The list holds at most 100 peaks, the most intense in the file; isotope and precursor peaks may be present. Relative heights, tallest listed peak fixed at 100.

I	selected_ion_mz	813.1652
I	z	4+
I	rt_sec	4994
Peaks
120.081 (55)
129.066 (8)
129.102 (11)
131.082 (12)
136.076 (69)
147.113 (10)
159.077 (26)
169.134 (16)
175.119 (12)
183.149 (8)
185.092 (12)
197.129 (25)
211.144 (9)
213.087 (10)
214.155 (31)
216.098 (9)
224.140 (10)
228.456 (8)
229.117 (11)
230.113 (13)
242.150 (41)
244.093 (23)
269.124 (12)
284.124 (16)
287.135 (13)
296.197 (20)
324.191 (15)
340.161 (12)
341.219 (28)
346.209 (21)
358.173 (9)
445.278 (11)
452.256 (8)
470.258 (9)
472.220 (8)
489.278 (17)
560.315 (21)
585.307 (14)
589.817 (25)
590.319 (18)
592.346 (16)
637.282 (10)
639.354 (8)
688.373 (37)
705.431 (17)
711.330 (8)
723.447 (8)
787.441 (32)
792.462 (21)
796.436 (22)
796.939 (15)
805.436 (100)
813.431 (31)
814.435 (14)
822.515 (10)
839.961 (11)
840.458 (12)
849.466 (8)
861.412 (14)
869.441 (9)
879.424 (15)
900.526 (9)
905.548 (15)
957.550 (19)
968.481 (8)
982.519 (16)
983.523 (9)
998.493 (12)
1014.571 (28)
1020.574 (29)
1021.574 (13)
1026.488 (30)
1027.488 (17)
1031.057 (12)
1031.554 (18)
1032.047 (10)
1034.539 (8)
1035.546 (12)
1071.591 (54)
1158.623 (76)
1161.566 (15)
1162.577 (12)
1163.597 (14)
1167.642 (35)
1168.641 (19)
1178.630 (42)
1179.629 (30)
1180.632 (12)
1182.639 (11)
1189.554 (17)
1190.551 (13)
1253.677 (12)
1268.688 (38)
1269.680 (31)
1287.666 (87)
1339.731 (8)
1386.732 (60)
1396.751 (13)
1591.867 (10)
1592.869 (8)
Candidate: RLSEEYTFYPDAVSPLQASILQLQHGMR
Estimated probability: 0.90
Mass error: +0.9 ppm; Matched intensity: 24%; Backbone bonds with an ion: 10 of 27; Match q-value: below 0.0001; Source protein: Midasin (MDN1, Q9NU22); Location: 3385-3412; Observed mass: 3248.632 Da; Stretches of unproven order: R1-T7, P10-V13, P15-Q17, S19-I20, Q22-M27
Peak assignments: imm. F at 120.081; imm. Y at 136.076; y1 at 175.119; int PDA at 284.124; y15³⁺ at 560.315; y14-H2O²⁺ at 787.441; y14²⁺ at 796.436; y14²⁺+i at 796.939; y15²⁺ at 839.961; y15²⁺+i at 840.458; b7-H2O at 861.412; y7 at 869.441; b7 at 879.424; y8 at 982.519; y8+i at 983.523; a8 at 998.493; b8 at 1026.488; b8+i at 1027.488; y19²⁺ at 1031.057; y19²⁺+i at 1031.554; y10 at 1182.639; b9 at 1189.554; b9+i at 1190.551; y11 at 1253.677; y14 at 1591.867; y14+i at 1592.869
Looks chimeric with: SAAGATFDLSLFVAQK, charge 2, m/z 813.43; its peaks: y1 at 147.113; b2 at 159.077; b3 at 230.113; b4 at 287.135; y3 at 346.209; b5 at 358.173; y4 at 445.278; y5 at 592.346; y6 at 705.431; y7 at 792.462; y8 at 905.548; y9 at 1020.574; y10 at 1167.642; y11 at 1268.688; y12 at 1339.731; y13 at 1396.751

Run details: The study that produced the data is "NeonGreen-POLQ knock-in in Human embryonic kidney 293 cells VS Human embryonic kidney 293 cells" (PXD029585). Sample source (organism): Homo sapiens. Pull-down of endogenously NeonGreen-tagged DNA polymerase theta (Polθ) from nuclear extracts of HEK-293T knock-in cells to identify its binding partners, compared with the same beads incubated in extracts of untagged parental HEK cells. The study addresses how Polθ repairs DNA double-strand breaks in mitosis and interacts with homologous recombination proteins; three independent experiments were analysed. The sample: strain: HEK-293T; material: nuclear extract; extract: mNeonGreen-Trap immunoprecipitation. Proteolysis: trypsin. Note that the data were acquired on Orbitrap Exploris 480 with HCD fragmentation.